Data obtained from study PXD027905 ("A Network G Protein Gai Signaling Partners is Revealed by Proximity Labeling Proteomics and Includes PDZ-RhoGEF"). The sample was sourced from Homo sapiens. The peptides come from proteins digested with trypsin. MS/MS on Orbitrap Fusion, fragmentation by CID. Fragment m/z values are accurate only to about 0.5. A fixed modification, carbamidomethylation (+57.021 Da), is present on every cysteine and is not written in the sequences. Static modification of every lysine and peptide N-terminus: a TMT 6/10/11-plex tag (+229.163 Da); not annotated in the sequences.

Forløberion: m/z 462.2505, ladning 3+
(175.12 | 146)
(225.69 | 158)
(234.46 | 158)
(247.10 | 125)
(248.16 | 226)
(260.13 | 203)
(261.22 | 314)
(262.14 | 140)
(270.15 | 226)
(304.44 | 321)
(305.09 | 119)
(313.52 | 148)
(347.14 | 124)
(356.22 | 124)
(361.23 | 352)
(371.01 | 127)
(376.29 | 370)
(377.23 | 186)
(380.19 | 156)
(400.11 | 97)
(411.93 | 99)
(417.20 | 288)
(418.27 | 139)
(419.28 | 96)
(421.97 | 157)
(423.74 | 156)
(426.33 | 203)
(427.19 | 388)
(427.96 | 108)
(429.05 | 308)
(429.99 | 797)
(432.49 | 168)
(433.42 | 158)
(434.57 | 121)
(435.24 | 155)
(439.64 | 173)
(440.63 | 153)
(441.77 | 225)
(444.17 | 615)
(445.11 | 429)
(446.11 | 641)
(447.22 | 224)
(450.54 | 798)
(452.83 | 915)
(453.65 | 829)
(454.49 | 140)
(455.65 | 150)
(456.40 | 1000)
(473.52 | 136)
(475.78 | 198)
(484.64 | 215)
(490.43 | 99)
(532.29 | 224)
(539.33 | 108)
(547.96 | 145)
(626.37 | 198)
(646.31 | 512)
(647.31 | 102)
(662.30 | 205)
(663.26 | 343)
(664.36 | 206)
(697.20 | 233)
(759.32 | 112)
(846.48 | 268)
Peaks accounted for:
ion	m/z
precursor-H2O(3+)	456.40
y5	646.31
b6(2+)	427.19
y3	417.20
y7	846.48
b3(2+)	270.15
y4	532.29
b4	626.37
y6(2+)	380.19
y7(2+)	423.74
y1	175.12
b3	539.33
y5 isotope	647.31
Proposed peptide: HTASINDLER
Est. probability: 99%
Also possible: none in contention
Mods: only the fixed ones; Chemical formula: C55[13C]4H98N17[15N]O20; Monoisotopic mass: 1383.7309 Da; Precursor mass error: -0.9 ppm; Bond coverage: 6 of 9; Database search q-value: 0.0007; Protein: RecQ-like DNA helicase BLM (BLM, P54132); Neutral mass: 1383.730 Da; Order not fixed by the main ion series: H1-A3, L8-E9